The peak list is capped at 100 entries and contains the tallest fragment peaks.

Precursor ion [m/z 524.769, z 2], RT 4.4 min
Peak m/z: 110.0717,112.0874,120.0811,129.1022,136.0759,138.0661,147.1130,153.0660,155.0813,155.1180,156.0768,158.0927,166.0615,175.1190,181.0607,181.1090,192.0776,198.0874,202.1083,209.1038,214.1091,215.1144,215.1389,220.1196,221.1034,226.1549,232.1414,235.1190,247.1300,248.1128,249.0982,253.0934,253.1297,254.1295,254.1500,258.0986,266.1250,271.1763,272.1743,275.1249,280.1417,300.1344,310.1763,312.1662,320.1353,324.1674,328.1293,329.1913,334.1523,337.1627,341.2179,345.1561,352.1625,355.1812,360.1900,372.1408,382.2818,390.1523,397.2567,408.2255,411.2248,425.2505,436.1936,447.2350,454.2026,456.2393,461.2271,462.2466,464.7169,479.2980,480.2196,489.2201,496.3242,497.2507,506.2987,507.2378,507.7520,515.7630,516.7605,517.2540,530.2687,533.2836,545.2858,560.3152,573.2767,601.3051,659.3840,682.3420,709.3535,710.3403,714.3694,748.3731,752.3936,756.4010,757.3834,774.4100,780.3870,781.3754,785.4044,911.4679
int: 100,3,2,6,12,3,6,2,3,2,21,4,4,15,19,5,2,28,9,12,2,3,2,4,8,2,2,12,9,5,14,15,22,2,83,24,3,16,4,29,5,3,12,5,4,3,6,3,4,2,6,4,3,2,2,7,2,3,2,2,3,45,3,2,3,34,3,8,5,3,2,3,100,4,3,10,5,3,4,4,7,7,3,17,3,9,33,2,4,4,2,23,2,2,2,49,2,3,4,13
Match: HHDVGATVGR [99%]
Intensity explained: 33%
Fragment matches:
Imm-H	110.07
y8	774.41
y9++	456.24
y7	659.38
b2	275.12
y6	560.32
y1	175.12
y9	911.47
a2	247.13
b3-H2O	372.14
y1-NH3	158.09
b3	390.15
b6-H2O++	300.13
a4	461.23
b4	489.22
precursor-H2O++	515.76
internal-HDV	352.16
y2-NH3	215.11
Imm-R-NH3	112.09
y9-H2O++	447.24
y8-NH3	757.38
y2	232.14
y8-H2O	756.40

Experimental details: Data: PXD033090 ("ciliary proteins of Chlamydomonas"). The sample was obtained from Chlamydomonas reinhardtii. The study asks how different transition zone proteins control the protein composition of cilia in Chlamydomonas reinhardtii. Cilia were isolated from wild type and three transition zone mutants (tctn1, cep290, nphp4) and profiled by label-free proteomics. Conditions of this sample: strain: 21gr (CC-1690, mt+); genotype: wild type; material: cilia. Protease used: trypsin. Precursors were fragmented using HCD; instrument: Q Exactive HF.